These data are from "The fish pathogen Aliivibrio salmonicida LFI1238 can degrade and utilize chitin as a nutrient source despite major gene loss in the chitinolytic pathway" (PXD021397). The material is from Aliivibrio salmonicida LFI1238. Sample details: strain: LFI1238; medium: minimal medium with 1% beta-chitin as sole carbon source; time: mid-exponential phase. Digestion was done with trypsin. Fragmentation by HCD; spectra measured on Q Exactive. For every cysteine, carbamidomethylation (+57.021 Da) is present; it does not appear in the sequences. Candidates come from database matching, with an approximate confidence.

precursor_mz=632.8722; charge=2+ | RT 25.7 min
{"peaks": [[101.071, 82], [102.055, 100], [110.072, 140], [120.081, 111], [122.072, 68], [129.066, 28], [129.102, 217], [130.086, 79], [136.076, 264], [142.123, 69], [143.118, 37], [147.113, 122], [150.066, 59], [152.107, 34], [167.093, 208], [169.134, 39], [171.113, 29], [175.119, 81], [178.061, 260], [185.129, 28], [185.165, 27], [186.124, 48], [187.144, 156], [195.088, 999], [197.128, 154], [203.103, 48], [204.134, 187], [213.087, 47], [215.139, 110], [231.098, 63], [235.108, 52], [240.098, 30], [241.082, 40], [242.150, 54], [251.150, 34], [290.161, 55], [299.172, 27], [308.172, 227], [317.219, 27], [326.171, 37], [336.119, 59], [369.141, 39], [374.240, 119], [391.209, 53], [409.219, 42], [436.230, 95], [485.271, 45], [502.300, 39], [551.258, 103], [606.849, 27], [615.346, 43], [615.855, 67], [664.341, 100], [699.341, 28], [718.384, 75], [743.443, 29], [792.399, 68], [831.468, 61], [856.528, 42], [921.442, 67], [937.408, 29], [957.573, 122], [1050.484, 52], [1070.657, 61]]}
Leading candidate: GHLTLQLQGLGK
Estimated probability: 99%
Mods: none; Calculated monoisotopic mass: 1263.7299 Da; Precursor mass error: -0.1 ppm; Intensity explained: 60%; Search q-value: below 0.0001; Source protein: Phenylalanine--tRNA ligase alpha subunit (pheS, B6EN08); Organism: Aliivibrio salmonicida; Stretches of unproven order: G1-H2, Q6-L7
Peak annotations: 101.071 [immonium Q], 110.072 [immonium H], 129.102 [y1-H2O], 130.086 [y1-NH3], 143.118 [int. GL-CO], 147.113 [y1], 167.093 [a2], 171.113 [int. GL], 186.124 [y2-H2O], 187.144 [int. LT-CO], 195.088 [b2], 197.128 [int. LT-H2O], 204.134 [y2], 215.139 [int. LT], 242.150 [int. LQ], 251.150 [int. HL], 290.161 [b3-H2O], 299.172 [int. LQG], 308.172 [b3], 317.219 [y3], 374.240 [y4], 391.209 [b4-H2O], 409.219 [b4], 485.271 [y5-NH3], 502.300 [y5], 743.443 [y7], 856.528 [y8], 957.573 [y9], 1070.657 [y10]